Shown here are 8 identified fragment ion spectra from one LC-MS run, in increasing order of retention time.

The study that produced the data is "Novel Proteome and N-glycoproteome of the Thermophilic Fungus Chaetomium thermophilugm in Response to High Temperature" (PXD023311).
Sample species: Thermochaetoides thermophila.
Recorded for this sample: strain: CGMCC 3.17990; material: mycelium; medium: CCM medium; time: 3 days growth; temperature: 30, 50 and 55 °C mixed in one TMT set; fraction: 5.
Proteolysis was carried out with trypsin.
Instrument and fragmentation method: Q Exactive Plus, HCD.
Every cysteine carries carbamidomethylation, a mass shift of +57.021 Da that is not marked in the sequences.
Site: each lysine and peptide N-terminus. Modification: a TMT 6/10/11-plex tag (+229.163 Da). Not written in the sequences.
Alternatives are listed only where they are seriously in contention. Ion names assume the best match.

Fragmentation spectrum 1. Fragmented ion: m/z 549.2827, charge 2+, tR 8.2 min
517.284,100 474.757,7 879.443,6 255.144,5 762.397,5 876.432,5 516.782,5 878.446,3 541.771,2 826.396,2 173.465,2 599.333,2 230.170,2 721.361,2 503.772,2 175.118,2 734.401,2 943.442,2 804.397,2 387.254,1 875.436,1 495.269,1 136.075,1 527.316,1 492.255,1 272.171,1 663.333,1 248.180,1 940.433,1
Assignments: {"175.118": "y1", "272.171": "y2", "492.255": "y4", "721.361": "y6", "663.333": "b4", "826.396": "b5", "255.144": "y2-NH3", "599.333": "b4-CH4SO", "762.397": "b5-CH4SO", "517.284": "prec-CH4SO^2", "136.075": "imm(Y)", "230.170": "intact tag"}
Putative peptide: M(ox)QTGYPR - strong
Modifications: oxidation on M1 | Backbone bonds with an ion: 5 of 6 | Precursor neutral mass: 1096.551 Da

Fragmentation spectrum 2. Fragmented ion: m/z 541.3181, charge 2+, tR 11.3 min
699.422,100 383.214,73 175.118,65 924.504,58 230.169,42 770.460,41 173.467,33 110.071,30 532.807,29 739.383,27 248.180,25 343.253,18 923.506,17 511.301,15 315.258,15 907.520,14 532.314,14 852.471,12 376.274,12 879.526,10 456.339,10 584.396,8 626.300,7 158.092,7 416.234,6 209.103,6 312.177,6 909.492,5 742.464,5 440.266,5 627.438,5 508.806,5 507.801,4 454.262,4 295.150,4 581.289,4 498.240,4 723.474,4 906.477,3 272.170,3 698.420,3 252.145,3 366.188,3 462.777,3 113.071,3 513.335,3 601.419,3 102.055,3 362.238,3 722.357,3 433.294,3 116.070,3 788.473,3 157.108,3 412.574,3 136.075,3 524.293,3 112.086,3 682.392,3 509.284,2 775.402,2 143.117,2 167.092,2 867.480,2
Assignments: {"175.118": "y1", "312.177": "y2", "383.214": "y3", "498.240": "y4", "626.300": "y5", "739.383": "y6", "343.253": "b1", "456.339": "b2", "584.396": "b3", "699.422": "b4", "770.460": "b5", "907.520": "b6", "454.262": "b6^2", "157.108": "y1-H2O", "158.092": "y1-NH3", "295.150": "y2-NH3", "366.188": "y3-NH3", "722.357": "y6-NH3", "682.392": "b4-NH3", "315.258": "a1", "742.464": "a5", "879.526": "a6", "532.314": "prec-H2O^2", "532.807": "prec-NH3^2", "209.103": "internal AH", "110.071": "imm(H)", "112.086": "imm(R-NH3)", "230.169": "intact tag"}
Putative peptide: ILQDAHR - very strong
Modifications: only the fixed ones | Backbone bonds with an ion: 6 of 6 | Precursor neutral mass: 1080.622 Da

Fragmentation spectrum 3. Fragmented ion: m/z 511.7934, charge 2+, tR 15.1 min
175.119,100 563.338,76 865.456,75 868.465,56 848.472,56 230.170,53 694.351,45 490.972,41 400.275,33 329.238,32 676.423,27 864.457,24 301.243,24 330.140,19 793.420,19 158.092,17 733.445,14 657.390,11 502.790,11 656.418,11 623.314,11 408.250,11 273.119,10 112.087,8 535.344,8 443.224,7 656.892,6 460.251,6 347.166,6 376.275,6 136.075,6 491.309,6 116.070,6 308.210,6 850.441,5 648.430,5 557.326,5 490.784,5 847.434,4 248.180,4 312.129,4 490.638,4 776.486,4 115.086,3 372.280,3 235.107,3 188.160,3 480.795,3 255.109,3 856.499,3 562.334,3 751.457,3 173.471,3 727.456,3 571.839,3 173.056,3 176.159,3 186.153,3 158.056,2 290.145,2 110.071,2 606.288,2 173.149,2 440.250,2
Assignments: {"175.119": "y1", "290.145": "y2", "347.166": "y3", "460.251": "y4", "623.314": "y5", "694.351": "y6", "329.238": "b1", "400.275": "b2", "563.338": "b3", "676.423": "b4", "733.445": "b5", "848.472": "b6", "158.092": "y1-NH3", "273.119": "y2-NH3", "330.140": "y3-NH3", "443.224": "y4-NH3", "606.288": "y5-NH3", "301.243": "a1", "372.280": "a2", "535.344": "a3", "648.430": "a4", "502.790": "prec-H2O^2", "173.056": "internal GD", "235.107": "internal AY", "112.087": "imm(R-NH3)", "136.075": "imm(Y)", "230.170": "intact tag"}
Putative peptide: VAYIGDR - very strong
Modifications: only the fixed ones | Backbone bonds with an ion: 6 of 6 | Precursor neutral mass: 1021.572 Da

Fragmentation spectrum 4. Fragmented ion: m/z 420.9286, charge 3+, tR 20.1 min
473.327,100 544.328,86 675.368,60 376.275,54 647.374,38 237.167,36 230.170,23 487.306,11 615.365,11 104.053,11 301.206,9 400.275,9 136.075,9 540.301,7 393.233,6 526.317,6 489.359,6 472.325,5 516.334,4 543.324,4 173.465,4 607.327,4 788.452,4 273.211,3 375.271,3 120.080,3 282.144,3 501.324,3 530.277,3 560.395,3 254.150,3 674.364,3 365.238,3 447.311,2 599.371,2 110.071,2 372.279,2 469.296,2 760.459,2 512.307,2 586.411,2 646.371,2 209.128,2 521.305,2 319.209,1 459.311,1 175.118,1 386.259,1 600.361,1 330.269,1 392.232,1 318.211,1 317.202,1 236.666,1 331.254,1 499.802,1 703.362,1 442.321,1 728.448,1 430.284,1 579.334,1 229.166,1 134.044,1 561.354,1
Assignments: {"376.275": "y1", "473.327": "y2", "237.167": "y2^2", "586.411": "y3", "301.206": "b1", "400.275": "b2", "487.306": "b3", "544.328": "b4", "675.368": "b5", "788.452": "b6", "469.296": "b3-H2O", "526.317": "b4-H2O", "273.211": "a1", "372.279": "a2", "459.311": "a3", "516.334": "a4", "647.374": "a5", "760.459": "a6", "104.053": "imm(M)", "230.170": "intact tag"}
Putative peptide: AVSGMLPK - very strong
Modifications: only the fixed ones | Backbone bonds with an ion: 7 of 7 | Precursor neutral mass: 1259.764 Da

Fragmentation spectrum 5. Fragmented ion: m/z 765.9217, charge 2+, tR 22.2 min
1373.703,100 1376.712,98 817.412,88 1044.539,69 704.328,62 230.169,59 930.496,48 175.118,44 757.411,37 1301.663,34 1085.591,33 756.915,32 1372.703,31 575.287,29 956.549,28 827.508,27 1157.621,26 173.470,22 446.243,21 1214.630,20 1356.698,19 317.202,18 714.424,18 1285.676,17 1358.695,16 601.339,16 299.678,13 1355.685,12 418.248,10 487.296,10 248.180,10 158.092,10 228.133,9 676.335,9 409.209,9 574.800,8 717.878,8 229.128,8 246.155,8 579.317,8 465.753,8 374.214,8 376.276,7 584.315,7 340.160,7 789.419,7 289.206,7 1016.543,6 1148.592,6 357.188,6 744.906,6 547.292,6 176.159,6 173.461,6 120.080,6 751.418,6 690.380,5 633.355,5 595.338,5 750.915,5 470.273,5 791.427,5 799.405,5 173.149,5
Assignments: {"175.118": "y1", "246.155": "y2", "374.214": "y3", "487.296": "y4", "601.339": "y5", "714.424": "y6", "827.508": "y7", "956.549": "y8", "1085.591": "y9", "1214.630": "y10", "317.202": "b1", "446.243": "b2", "575.287": "b3", "704.328": "b4", "817.412": "b5", "930.496": "b6", "1044.539": "b7", "1157.621": "b8", "1285.676": "b9", "158.092": "y1-NH3", "229.128": "y2-NH3", "357.188": "y3-NH3", "470.273": "y4-NH3", "584.315": "y5-NH3", "799.405": "b5-H2O", "289.206": "a1", "418.248": "a2", "547.292": "a3", "676.335": "a4", "789.419": "a5", "1016.543": "a7", "756.915": "prec-H2O^2", "757.411": "prec-NH3^2", "228.133": "internal LN", "230.169": "intact tag"}
Putative peptide: SEEELLNLQAR - very strong
Modifications: only the fixed ones | Backbone bonds with an ion: 10 of 10 | Precursor neutral mass: 1529.829 Da

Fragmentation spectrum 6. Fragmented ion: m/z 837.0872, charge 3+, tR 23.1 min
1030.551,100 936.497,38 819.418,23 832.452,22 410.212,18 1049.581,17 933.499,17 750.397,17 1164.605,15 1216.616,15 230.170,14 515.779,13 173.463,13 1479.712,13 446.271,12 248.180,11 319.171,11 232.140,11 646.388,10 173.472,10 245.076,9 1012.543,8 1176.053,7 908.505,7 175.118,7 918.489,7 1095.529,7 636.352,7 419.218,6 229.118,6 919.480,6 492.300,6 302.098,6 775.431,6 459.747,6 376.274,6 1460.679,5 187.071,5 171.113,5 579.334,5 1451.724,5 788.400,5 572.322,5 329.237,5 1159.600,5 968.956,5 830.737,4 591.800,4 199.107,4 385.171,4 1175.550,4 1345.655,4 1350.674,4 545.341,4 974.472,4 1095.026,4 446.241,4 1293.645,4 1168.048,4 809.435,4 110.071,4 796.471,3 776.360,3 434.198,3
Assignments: {"175.118": "y1", "232.140": "y2", "446.271": "y4", "545.341": "y5", "646.388": "y6", "775.431": "y7", "832.452": "y8", "933.499": "y9", "1030.551": "y10", "515.779": "y10^2", "1159.600": "y11", "1216.616": "y12", "1345.655": "y13", "1460.679": "y14", "329.237": "b1", "492.300": "b2", "579.334": "b3", "636.352": "b4", "750.397": "b5", "936.497": "b7", "1049.581": "b8", "1164.605": "b9", "1293.645": "b10", "1350.674": "b11", "1479.712": "b12", "1012.543": "y10-H2O", "819.418": "b6-H2O", "918.489": "b7-H2O", "908.505": "a7", "1451.724": "a12", "171.113": "internal IG", "187.071": "internal EG", "199.107": "internal PT", "229.118": "internal LD", "245.076": "internal DE", "302.098": "internal DEG", "385.171": "internal GEPT", "230.170": "intact tag"}
Putative peptide: VYSGNSVLDEGEPTGETVTIGR - very strong
Modifications: only the fixed ones | Backbone bonds with an ion: 19 of 21 | Precursor neutral mass: 2508.240 Da

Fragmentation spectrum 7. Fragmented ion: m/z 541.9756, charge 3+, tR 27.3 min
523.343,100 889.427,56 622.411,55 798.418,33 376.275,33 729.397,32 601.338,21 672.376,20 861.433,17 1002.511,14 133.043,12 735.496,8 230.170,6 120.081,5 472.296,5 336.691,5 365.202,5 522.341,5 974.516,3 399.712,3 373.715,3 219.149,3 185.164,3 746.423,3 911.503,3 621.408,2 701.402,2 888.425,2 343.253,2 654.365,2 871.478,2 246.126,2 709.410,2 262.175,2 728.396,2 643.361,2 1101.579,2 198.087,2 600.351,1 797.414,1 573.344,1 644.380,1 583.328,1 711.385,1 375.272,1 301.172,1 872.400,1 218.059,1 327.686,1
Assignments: {"376.275": "y1", "523.343": "y2", "262.175": "y2^2", "622.411": "y3", "735.496": "y4", "343.253": "b1", "472.296": "b2", "601.338": "b3", "672.376": "b4", "729.397": "b5", "889.427": "b6", "1002.511": "b7", "1101.579": "b8", "583.328": "b3-H2O", "654.365": "b4-H2O", "711.385": "b5-H2O", "573.344": "a3", "644.380": "a4", "701.402": "a5", "861.433": "a6", "974.516": "a7", "218.059": "internal GC", "120.081": "imm(F)", "133.043": "imm(C(cam))", "230.170": "intact tag"}
Putative peptide: LEEAGCIVFK - very strong
Modifications: only the fixed ones | Backbone bonds with an ion: 9 of 9 | Precursor neutral mass: 1622.905 Da

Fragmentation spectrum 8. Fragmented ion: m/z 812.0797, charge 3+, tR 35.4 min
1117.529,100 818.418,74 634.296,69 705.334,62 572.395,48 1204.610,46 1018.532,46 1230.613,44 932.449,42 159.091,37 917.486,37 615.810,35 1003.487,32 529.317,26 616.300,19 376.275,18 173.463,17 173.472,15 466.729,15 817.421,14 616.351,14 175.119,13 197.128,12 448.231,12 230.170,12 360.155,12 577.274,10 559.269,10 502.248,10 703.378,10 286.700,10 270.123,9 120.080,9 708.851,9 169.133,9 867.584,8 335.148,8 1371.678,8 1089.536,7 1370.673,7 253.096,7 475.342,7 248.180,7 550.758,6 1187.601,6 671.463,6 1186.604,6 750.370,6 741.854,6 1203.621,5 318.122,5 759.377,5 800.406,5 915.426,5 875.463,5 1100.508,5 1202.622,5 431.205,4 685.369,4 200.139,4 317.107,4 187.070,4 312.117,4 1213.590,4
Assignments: {"175.119": "y1", "335.148": "y2", "448.231": "y3", "577.274": "y4", "634.296": "y5", "705.334": "y6", "818.418": "y7", "917.486": "y8", "1018.532": "y9", "1204.610": "y10", "529.317": "b3", "616.351": "b4", "703.378": "b5", "817.421": "b6", "932.449": "b7", "1003.487": "b8", "1117.529": "b9", "1230.613": "b10", "318.122": "y2-NH3", "431.205": "y3-NH3", "559.269": "y4-H2O", "1186.604": "y10-H2O", "685.369": "b5-H2O", "915.426": "b7-NH3", "1100.508": "b9-NH3", "1213.590": "b10-NH3", "1089.536": "a9", "1202.622": "a10", "187.070": "internal DA", "317.107": "internal SND", "159.091": "imm(W)", "230.170": "intact tag", "1187.601": "y10-H2O+i", "1203.621": "a10+i"}
Putative peptide: EGLSSNDANIWTVLAGELCR - very strong
Modifications: only the fixed ones | Backbone bonds with an ion: 17 of 19 | Precursor neutral mass: 2433.217 Da